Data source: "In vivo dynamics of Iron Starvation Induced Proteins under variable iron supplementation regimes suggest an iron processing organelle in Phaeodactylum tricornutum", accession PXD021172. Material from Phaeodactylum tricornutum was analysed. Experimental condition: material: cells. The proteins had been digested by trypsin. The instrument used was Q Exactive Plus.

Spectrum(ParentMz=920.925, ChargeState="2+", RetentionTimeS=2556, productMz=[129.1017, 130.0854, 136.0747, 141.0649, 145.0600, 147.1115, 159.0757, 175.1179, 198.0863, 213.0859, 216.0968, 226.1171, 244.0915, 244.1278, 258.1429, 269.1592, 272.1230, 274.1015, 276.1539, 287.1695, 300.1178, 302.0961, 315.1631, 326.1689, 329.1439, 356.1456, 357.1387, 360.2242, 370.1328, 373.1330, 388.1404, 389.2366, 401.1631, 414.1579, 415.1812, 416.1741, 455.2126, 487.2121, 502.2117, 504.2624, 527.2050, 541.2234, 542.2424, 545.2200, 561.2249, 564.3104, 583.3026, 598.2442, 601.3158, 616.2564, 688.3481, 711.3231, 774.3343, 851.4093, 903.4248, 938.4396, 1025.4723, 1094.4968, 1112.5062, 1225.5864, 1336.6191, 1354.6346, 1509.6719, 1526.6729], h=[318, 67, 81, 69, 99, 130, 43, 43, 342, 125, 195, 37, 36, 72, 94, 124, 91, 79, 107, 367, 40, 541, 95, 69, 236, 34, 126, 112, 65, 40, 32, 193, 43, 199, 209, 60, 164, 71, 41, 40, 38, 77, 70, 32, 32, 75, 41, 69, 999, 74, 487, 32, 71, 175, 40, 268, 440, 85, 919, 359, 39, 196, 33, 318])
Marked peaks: y1 +K = 147.11; y2 +E = 276.15; y3 +L = 389.24; y4 +D = 504.26; y5 +P = 601.32; y6 +S = 688.35; y7 +Y = 851.41; y8 +S = 938.44; y9 +S = 1025.47; y10 +S = 1112.51; y11 +L = 1225.59; y12 +E = 1354.63; y13 +D(cam) = 1526.67; b2 +AS = 159.08; b3 +G = 216.10; b4 +V = 315.16; b5 +D(cam) = 487.21; b6 +E = 616.26; y1-H2O = 129.10; y1-NH3 = 130.09; y2-H2O = 258.14; y5-H2O = 583.30; y10-H2O = 1094.50; y12-H2O = 1336.62; b2-H2O = 141.06; b3-H2O = 198.09; b6-H2O = 598.24; b7-H2O = 711.32; a4 = 287.17; internal SG = 145.06; internal PD = 213.09; internal SGV-H2O = 226.12; internal SGV = 244.13; internal VD(cam) = 272.12; internal D(cam)E-CO = 274.10; internal SPD = 300.12; internal D(cam)E = 302.10; internal PDL = 326.17; internal GVD(cam) = 329.14; internal VD(cam)E = 401.16; internal D(cam)EL = 415.18; internal SGVD(cam) = 416.17; internal PDLE = 455.21; internal D(cam)ELS = 502.21; imm Y = 136.07
Candidate peptides:
1. ASGVD(cam)ELSSSYSPDLEK: 90%
Mods: carbamidomethylation on D5 | Bond coverage: 15 of 16 | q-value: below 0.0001 | Observed mass: 1839.835 Da | Stretches of unproven order: A1-S2